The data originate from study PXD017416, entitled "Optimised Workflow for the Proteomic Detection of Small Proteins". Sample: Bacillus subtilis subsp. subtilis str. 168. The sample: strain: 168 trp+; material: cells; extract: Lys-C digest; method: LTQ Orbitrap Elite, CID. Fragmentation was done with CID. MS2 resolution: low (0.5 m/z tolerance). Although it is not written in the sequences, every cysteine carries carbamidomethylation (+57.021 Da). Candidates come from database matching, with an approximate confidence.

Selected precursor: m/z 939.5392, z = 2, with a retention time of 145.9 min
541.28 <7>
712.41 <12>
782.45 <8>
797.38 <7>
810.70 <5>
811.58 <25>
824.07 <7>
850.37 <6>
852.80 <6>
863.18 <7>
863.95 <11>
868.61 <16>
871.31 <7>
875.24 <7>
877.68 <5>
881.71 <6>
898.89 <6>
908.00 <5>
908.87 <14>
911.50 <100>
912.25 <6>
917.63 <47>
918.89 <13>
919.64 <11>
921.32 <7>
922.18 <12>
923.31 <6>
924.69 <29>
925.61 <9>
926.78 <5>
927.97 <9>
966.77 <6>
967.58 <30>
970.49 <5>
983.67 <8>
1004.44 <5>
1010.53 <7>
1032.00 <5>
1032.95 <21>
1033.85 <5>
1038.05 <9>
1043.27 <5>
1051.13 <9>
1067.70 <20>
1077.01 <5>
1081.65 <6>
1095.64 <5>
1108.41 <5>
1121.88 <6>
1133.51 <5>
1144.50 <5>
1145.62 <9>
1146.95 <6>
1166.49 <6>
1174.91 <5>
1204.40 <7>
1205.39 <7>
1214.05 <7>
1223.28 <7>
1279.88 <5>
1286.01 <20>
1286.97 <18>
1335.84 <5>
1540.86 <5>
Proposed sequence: [+43.0058]-TALLVGGGVGVPPLQELSK
How sure: possible
Labelled peaks: 911.50: y8 | 1010.53: y9 | 1067.70: y10 | 541.28: b5 | 712.41: b8 | 811.58: b9 | 868.61: b10 | 967.58: b11 | 797.38: y7-17 | 850.37: b10-18